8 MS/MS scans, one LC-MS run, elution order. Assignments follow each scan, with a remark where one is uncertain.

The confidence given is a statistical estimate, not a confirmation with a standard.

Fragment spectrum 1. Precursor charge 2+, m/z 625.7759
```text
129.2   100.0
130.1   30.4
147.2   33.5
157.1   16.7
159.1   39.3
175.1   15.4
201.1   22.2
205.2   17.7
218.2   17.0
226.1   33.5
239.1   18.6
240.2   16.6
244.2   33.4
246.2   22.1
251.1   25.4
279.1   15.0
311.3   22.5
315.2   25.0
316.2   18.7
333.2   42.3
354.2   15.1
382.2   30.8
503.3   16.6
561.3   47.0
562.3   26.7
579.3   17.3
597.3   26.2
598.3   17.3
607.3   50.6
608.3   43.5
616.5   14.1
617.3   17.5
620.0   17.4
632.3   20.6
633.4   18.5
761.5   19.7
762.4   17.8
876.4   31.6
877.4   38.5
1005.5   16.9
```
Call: MNKDEAGGN(+0.98)WK
Probability: 0.95
Elemental formula: C52H79N15O19S
Mass error: -2.0 ppm
Share of listed intensity explained: 39%
Peak assignments:
ion	m/z
y1-H2O	129.2
y1	147.2
immonium W	159.1
a2	218.2
b2	246.2
y2-H2O	315.2
y2	333.2
y9(2+)	503.3
y5	562.3
y6	633.4
y7	762.4
y8	877.4
y9	1005.5

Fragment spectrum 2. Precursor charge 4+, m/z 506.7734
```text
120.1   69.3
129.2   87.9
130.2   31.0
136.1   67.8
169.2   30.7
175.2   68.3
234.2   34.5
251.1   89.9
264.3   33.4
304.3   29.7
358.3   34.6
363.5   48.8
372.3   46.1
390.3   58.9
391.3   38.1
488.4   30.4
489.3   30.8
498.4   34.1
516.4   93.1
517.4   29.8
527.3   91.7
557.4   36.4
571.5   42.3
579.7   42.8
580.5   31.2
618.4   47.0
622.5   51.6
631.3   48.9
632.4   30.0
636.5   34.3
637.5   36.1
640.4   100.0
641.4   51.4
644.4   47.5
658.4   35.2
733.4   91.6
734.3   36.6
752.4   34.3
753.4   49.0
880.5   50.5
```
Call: RLMDKVEN(+0.98)GNIILHTNR
Probability: 0.85
Alternative assignments: RLMDKVENGN(+0.98)IILHTNR [0.10]
Elemental formula: C85H146N28O27S
Mass error: +0.6 ppm
Share of listed intensity explained: 38%
Peak assignments (first sequence):
ion	m/z
a1	129.2
y1	175.2
b6(2+)	372.3
y3	390.3
b4	516.4
b4 M+1	517.4
y4	527.3
b10(2+) or b15(3+)	579.7
b11(2+)	636.5
y5	640.4
b5	644.4
y6	753.4

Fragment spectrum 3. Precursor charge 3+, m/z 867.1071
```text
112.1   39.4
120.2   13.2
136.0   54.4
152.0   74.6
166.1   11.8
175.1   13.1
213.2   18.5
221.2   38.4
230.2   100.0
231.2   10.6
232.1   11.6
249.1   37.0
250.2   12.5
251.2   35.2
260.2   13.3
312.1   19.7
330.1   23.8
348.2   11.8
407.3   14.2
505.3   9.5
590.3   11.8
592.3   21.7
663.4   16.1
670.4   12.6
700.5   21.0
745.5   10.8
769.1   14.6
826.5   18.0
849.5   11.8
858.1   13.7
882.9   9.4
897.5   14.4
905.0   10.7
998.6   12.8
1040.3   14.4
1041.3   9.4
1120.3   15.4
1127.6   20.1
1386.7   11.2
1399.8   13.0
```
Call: MFQLSVQDIHPGEKAGDKEEAIR as its M+1 isotope
Probability: 0.90
Elemental formula: C112H180N32O37S
Share of listed intensity explained: 20%
Peak assignments:
ion	m/z
immonium F	120.2
y1	175.1
a2	251.2
b3	407.3
b5-NH3	590.3
y13(2+)	700.5
y6	745.5
y14(2+)	769.1
y16(2+)	882.9
y19(2+)	1040.3
y13	1399.8

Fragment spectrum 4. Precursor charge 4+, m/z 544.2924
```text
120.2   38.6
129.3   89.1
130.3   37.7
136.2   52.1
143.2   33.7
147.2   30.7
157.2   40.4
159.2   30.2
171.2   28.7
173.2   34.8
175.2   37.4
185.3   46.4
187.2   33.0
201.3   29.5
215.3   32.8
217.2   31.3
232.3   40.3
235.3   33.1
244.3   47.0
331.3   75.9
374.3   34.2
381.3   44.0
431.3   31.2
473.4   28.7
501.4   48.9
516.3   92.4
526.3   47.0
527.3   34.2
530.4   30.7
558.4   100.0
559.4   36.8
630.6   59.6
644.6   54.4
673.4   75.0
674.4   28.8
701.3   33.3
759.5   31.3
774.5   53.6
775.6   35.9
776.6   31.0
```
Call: KLMDSIAKGDEVLTN(+0.98)GGLVGR
Probability: 0.40
Peak assignments:
ion	m/z
y1-H2O	157.2
y1	175.2
b3(2+)	187.2
y2	232.3
y3	331.3
y5	501.4
b10(2+)	530.4
y6 or y11(2+)	558.4
y13(2+) or b12(2+)	644.6
y7	673.4
y7 M+1	674.4
b13(2+)	701.3
b7	759.5
y8	774.5

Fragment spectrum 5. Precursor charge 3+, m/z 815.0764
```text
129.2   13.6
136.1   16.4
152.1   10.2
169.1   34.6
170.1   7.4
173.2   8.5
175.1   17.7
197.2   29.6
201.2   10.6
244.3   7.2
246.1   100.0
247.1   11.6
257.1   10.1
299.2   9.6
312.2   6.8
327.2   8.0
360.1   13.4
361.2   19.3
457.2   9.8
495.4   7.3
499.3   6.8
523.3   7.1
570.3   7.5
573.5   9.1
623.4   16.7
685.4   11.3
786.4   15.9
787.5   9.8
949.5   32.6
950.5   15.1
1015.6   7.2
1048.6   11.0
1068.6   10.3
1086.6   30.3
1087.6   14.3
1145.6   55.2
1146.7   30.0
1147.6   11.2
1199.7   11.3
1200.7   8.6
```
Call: AEQQLDKDSAIVPVYYYVN(+0.98)AR
Probability: 0.98
Elemental formula: C110H167N27O36
Mass error: +0.3 ppm
Share of listed intensity explained: 71%
Peak assignments:
ion	m/z
immonium Y	136.1
a2	173.2
y1	175.1
b2	201.2
y2	246.1
y3	361.2
b4	457.2
b5	570.3
y9(2+)	573.5
y5	623.4
b6	685.4
y6	786.4
y6 M+1	787.5
y7	949.5
y7 M+1	950.5
b9	1015.6
y8	1048.6
b10-H2O	1068.6
b10	1086.6
b10 M+1	1087.6
y9	1145.6
y9 M+1	1146.7
b11	1199.7
b11 M+1	1200.7

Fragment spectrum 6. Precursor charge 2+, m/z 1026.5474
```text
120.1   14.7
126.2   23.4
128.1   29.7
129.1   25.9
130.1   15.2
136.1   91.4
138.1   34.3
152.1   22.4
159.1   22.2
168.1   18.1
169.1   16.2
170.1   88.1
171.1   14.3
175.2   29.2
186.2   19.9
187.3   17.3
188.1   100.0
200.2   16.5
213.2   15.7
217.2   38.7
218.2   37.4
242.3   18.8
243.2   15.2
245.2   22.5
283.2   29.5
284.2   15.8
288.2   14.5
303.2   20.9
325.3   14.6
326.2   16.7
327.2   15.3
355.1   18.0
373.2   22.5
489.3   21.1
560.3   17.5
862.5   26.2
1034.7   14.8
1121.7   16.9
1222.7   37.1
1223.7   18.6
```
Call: MIAGLETITSGDLFIGEKR as its M+1 isotope
Probability: 0.99
Elemental formula: C90H151N23O29S
Share of listed intensity explained: 30%
Peak assignments:
ion	m/z
immonium F	120.1
y1	175.2
a2	217.2
b2	245.2
a3	288.2
y2	303.2
b4-H2O	355.1
b4	373.2
y4	489.3
y7	862.5
y9	1034.7
y10	1121.7
y11	1222.7
y11 M+1	1223.7

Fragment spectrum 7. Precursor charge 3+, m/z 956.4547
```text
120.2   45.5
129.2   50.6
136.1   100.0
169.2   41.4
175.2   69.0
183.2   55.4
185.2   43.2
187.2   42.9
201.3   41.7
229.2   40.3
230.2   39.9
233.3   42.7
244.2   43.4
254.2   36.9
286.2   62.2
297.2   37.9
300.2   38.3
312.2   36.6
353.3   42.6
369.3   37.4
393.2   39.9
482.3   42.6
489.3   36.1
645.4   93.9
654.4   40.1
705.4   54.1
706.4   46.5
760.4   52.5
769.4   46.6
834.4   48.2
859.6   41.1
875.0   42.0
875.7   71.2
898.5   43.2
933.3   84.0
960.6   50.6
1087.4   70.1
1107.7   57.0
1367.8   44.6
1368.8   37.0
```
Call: NDYQTYAELSVTNPYFTVDGVSLGGR as its M+1 isotope
Probability: 0.65
Alternative assignments: NDYQTYAELSVTN(+0.98)PYFTVDGVSLGGR [0.15]; NDYQ(+0.98)TYAELSVTNPYFTVDGVSLGGR [0.10]
Peak assignments (first sequence):
ion	m/z
immonium F	120.2
immonium Y	136.1
y1	175.2
b3	393.2
y5	489.3
y7	645.4
y8	760.4
y9	859.6
y10	960.6
y11	1107.7
y13	1367.8
y13 M+1	1368.8

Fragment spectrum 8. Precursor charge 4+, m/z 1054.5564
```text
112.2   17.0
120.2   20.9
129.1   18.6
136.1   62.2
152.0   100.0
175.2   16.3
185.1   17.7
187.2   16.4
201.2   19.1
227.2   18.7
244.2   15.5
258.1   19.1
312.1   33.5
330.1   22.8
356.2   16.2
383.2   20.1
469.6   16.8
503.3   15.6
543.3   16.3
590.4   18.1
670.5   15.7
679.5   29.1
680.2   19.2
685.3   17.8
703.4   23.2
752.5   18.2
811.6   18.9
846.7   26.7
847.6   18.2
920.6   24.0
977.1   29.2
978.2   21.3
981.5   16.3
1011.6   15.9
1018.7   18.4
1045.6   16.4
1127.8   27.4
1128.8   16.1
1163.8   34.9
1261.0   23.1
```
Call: RLSAC(+57.02)HNVLFTGHQAFLTAEALTSISQTTLQNLSNLEK as its M+1 isotope
Probability: 0.75
Alternative assignments: RLSAC(+57.02)HNVLFTGHQAFLTAEALTSISQTTLQN(+0.98)LSNLEK [0.10]
Peak assignments (first sequence):
ion	m/z
immonium F	120.2
a1 or y1-H2O	129.1
y4	503.3
y5	590.4
y6-H2O	685.3
y6	703.4
b20(3+)	752.5
b14(2+)	811.6
b16(2+) or b8-H2O	920.6
b17(2+)	977.1
y19(2+)	1045.6
b20(2+)	1127.8

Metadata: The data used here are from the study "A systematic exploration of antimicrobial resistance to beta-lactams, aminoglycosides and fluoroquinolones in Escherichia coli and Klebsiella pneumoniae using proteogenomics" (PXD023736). The sample comes from Escherichia coli. Clinical Escherichia coli and Klebsiella pneumoniae isolates were profiled by whole genome sequencing, broth microdilution susceptibility testing and shotgun proteomics to see which antimicrobial resistance proteins can be detected by LC-MS/MS and explain resistance to beta-lactams, aminoglycosides and fluoroquinolones. Protein abundances, including porins, were compared between resistant and susceptible isolates. Recorded for this sample: material: cell pellet; medium: Mueller-Hinton II broth; time: overnight culture. Protein digestion was performed with trypsin. Acquisition details: instrument Orbitrap Fusion Lumos, fragmentation HCD. Fragments were measured at unit resolution, so match them within 0.5 m/z.